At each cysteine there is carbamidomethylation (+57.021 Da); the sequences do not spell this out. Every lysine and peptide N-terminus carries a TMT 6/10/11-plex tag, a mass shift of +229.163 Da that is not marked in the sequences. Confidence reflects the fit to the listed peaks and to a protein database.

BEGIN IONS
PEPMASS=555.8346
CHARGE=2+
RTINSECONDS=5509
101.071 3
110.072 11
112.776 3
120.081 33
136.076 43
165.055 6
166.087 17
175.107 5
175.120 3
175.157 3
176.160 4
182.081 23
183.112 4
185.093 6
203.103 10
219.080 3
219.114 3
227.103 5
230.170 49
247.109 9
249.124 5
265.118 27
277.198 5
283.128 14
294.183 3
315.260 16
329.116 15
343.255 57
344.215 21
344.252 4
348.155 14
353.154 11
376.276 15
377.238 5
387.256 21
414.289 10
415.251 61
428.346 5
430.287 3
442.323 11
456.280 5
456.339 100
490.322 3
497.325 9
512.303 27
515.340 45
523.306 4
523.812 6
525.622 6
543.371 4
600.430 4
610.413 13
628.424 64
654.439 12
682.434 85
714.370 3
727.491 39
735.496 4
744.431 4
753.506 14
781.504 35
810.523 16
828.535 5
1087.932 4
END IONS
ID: LATLVTTY
Probability correct: 99%
Close rivals: nothing close
PTMs: only the fixed ones
Chemical formula: C49[13C]4H88N9[15N]O15
Theoretical neutral mass: 1109.6535 Da
Species: Mus musculus
Neutral mass: 1109.655 Da
Cleavage: one end was not made by the enzyme
Order not fixed by the main ion series: none
Fragment annotation:
- imm. Y, 136.076
- y1, 182.081
- tag ion, 230.170
- y2-H2O, 265.118
- y2, 283.128
- a1, 315.260
- b1, 343.255
- b2, 414.289
- b3-H2O, 497.325
- b3, 515.340
- a4, 600.430
- b4-H2O, 610.413
- b4, 628.424
- b5, 727.491
- b6-H2O, 810.523
- b6, 828.535

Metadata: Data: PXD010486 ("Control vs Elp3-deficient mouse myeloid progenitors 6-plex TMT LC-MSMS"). The biological material was derived from Mus musculus. The sample: material: bone marrow myeloid progenitor cells (Lineage- Sca1- Kit+); genotypes mixed: control (Elp3 floxed) and Elp3-deficient (Elp3 floxed vav-iCre), 3 each. The sample was digested using trypsin. What were the spectra measured on? Q Exactive.